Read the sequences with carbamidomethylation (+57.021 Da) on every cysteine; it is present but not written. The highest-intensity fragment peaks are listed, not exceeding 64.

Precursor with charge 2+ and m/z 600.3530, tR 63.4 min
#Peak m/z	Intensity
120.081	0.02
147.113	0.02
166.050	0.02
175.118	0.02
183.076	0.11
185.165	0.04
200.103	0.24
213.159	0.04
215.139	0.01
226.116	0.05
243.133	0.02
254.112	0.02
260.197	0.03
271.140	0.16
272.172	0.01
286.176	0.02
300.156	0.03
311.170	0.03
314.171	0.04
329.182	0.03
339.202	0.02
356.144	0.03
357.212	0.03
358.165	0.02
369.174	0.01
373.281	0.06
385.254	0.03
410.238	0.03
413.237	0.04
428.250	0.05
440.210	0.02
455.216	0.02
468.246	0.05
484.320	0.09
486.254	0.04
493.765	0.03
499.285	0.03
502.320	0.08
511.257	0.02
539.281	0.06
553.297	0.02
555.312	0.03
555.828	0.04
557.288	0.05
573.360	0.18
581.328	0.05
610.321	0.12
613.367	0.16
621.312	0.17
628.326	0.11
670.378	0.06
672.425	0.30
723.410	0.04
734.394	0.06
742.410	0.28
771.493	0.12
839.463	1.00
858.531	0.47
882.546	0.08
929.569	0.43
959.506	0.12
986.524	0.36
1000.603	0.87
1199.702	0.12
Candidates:
#1 AQAASVVAELLK [99%]
Mods: none
Calculated mass: 1198.6921 Da
Error: -0.6 ppm
Cleavages seen: 10 of 11
Organism: Chlamydomonas reinhardtii
Neutral mass: 1198.691 Da
Order taken from the database: A1-Q2
Fragment assignments: 147.113 (y1); 183.076 (b2-NH3); 200.103 (b2); 215.139 (int. EL-CO); 243.133 (int. EL); 254.112 (b3-NH3); 260.197 (y2); 271.140 (b3); 286.176 (int. SVV); 300.156 (int. VAE); 314.171 (int. AEL); 329.182 (int. AASV); 357.212 (int. ASVV); 373.281 (y3); 413.237 (int. VAEL); 502.320 (y4); 511.257 (b6-NH3); 555.828 (y11-H2O²⁺); 573.360 (y5); 610.321 (b7-NH3); 672.425 (y6); 771.493 (y7); 858.531 (y8); 929.569 (y9); 1000.603 (y10); 1199.702 (precursor)
Likely also present: LVFPEEVLPR, 2+, precursor 599.84. Ions: 175.118 (y1); 213.159 (b2); 272.172 (y2); 385.254 (y3); 484.320 (y4); 613.367 (y5); 742.410 (y6); 839.463 (y7); 986.524 (y8)

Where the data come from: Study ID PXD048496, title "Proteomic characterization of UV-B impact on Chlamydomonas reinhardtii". The sample material stems from Chlamydomonas reinhardtii. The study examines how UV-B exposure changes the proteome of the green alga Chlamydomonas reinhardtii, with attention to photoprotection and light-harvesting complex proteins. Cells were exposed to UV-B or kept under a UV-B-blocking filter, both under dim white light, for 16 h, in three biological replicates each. Recorded for this sample: material: cells, membrane-enriched pellet; treatment: control (UV-B blocked); time: 16 h; medium: High Salt Medium. The digest was prepared with trypsin. Mass spectrometer used: Q Exactive HF.